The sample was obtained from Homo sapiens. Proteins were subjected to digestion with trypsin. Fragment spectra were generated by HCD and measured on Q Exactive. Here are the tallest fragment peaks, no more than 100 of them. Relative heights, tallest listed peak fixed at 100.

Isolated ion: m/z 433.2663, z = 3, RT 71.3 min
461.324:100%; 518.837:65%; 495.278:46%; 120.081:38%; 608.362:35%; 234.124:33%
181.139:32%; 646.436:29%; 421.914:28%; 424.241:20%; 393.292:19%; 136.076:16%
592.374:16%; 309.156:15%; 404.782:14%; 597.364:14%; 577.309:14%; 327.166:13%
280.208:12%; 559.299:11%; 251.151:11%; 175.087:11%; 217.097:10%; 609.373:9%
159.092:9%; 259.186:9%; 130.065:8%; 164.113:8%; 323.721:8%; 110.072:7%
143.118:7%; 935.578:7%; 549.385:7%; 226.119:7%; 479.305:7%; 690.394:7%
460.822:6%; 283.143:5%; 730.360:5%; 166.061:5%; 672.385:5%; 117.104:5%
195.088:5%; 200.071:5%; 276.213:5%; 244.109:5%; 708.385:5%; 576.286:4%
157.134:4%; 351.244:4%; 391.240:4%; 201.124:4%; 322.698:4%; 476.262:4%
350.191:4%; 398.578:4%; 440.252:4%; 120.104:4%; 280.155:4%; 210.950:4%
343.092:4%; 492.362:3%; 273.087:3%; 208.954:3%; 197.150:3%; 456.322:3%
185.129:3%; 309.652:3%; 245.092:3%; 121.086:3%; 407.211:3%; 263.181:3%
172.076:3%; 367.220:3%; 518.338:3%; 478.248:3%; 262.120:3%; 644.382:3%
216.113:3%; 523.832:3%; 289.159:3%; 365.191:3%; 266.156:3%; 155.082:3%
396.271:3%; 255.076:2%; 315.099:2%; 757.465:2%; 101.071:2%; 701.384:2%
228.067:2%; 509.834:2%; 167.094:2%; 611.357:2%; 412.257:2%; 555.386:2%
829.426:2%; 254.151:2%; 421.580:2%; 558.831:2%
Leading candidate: NFDLR[Label:13C(6)]PGVIVR[Label:13C(6)]
Assignment confidence: 99%
Formula: C46[13C]12H96N18O15; Monoisotopic mass: 1296.7705 Da; Precursor error: +5.0 ppm; Share of listed intensity explained: 46%; Bond coverage: 10 of 10; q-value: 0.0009; Neutral mass: 1296.777 Da
Ion assignments: 181.139 is y(1) | 280.208 is y(2) | 393.292 is y(3) | 197.150 is y(3)^2+ | 492.362 is y(4) | 549.385 is y(5) | 646.436 is y(6) | 323.721 is y(6)^2+ | 404.782 is y(7)^2+ | 461.324 is y(8)^2+ | 518.837 is y(9)^2+ | 592.374 is y(10)^2+ | 262.120 is b(2) | 164.113 is y(1)-NH3 | 263.181 is y(2)-NH3 | 396.271 is y(7)-NH3^2+ | 509.834 is y(9)-H2O^2+ | 244.109 is b(2)-H2O | 245.092 is b(2)-NH3 | 234.124 is a(2) | 155.082 is int PG | 254.151 is int PGV | 276.213 is int LR[Label:13C(6)] | 391.240 is int DLR[Label:13C(6)] | 120.081 is imm F | 121.086 is imm F M+1